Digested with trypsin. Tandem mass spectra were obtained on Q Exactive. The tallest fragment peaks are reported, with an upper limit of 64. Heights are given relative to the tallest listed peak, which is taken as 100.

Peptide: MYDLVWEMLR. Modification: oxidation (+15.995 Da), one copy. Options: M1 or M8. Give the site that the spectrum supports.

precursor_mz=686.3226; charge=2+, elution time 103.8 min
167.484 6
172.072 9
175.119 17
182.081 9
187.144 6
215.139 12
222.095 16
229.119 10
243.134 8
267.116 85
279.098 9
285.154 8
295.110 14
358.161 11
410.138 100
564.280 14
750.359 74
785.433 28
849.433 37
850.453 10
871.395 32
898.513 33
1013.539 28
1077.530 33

A fit to b3 at 410.138, y5 at 750.359 and y6 at 849.433 is obtained with M8 and not with M1. Answer: M8 (MYDLVWEM(+15.99)LR).

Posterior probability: 99%
Annotation:
y1	175.119
y4	564.280
y5	750.359
y6	849.433
y8	1077.530
b2	295.110
b3	410.138
y6-64	785.433
y7-64	898.513
y8-64	1013.539
a2	267.116
internal DL	229.119
internal YD	279.098